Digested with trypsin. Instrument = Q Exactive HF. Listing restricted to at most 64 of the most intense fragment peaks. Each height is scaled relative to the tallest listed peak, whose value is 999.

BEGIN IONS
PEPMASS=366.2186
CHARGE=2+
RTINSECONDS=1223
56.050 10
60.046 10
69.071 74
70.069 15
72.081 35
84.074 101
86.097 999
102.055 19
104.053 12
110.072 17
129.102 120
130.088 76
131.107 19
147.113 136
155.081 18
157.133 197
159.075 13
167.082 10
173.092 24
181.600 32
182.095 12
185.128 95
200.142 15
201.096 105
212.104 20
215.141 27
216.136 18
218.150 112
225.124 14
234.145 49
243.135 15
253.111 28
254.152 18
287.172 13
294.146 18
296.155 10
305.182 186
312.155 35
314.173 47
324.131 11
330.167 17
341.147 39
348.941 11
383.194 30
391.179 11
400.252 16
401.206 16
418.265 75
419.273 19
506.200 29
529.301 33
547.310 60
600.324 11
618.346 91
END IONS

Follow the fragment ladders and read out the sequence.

Precursor m/z 366.2186 at 2+ works out to 730.423 Da neutral mass.

y series, read from the C-terminus, starting from water plus a proton (19.018):
y1 147.113: +128.095 = K
y2 218.150: +71.037 = A
y3 305.182: +87.032 = S
y4 418.265: +113.083 = L/I
y5 547.310: +129.045 = E
y6 618.346: +71.036 = A
Remainder from the last y ion to MH+: 113.08 = L/I

b series (read from the N-terminus; start 1.007, a proton):
b2 185.128: +184.121 = a gap (could be A + L/I, in either order)
b3 314.173: +129.045 = E

The peptide matched here is IAELSAK; its mass is calculated as 730.423 Da. Note that the steps do not separate L from I.

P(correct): 99%
Fragment annotation: Imm-S 60.046; Imm-L/I 86.097; Imm-E 102.055; y1-H2O+ 129.102; y1-NH3+ 130.088; y1+ 147.113; a2+ 157.133; SA internal 159.075; b2+ 185.128; EL-CO internal 215.141; y2+ 218.150; EL-H2O internal 225.124; EL internal 243.135; y3-H2O+ 287.172; y3+ 305.182; ELS-H2O internal 312.155; b3+ 314.173; ELS internal 330.167; y4-H2O+ 400.252; AELS internal 401.206; y4+ 418.265; y5-H2O+ 529.301; y5+ 547.310; y6+ 618.346